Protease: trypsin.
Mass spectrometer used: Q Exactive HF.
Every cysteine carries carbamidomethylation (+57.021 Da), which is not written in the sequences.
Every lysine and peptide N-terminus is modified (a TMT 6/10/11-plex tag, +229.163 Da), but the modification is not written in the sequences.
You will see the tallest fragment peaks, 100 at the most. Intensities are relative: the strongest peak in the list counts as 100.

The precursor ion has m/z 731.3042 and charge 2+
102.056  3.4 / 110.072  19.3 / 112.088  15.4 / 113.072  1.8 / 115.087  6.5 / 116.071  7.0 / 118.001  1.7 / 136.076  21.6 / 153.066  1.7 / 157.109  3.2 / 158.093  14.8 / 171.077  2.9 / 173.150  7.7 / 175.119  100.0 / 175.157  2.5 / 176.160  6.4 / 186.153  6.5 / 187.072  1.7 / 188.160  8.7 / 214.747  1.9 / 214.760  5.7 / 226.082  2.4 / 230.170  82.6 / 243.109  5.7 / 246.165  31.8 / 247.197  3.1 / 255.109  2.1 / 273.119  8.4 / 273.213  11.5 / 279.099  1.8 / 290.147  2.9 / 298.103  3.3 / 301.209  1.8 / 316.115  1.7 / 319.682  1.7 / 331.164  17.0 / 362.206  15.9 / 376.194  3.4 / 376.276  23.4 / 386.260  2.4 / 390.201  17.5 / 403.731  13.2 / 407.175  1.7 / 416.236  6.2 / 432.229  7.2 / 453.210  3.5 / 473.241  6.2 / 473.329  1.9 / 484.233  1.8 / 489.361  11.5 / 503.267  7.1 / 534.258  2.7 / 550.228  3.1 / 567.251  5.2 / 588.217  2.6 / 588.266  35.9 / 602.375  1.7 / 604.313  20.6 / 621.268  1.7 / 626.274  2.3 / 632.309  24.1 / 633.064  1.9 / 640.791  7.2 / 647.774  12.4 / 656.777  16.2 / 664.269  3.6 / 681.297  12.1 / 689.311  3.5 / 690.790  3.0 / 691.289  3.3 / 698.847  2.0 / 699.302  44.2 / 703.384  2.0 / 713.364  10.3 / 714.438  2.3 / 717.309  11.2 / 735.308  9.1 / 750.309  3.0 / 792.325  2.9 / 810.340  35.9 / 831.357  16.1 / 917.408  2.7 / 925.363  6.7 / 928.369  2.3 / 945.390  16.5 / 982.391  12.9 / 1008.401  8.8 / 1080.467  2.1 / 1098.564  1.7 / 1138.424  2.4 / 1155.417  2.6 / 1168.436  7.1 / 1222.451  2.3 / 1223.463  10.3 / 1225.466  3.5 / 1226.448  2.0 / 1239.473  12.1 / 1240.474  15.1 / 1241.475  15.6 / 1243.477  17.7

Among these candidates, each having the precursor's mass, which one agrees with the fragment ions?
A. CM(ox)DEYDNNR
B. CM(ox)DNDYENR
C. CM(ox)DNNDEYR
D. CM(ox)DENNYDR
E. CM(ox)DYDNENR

Answer: D
The b and y ion matches total 5 for A, 4 for B, 4 for C, 8 for D and 4 for E.

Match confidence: confident, 99%
Ions assigned:
y1	175.119
cleaved tag	230.170
precursor-CH4SO++	699.302
y6	810.340
b3-CH4SO	588.266
imm Y	136.076
b1	390.201
b6-CH4SO	945.390
b5-CH4SO	831.357
a1	362.206
imm R-NH3	112.088
y1-NH3	158.093
y5	681.297
b4-CH4SO	717.309
y8-CH4SO	1008.401
y2-NH3	273.119
y7	925.363
b2-CH4SO	473.241
y4	567.251
y5-NH3	664.269
y3	453.210
imm E	102.056
y1-H2O	157.109
y4-NH3	550.228
y2	290.147
y6-H2O	792.325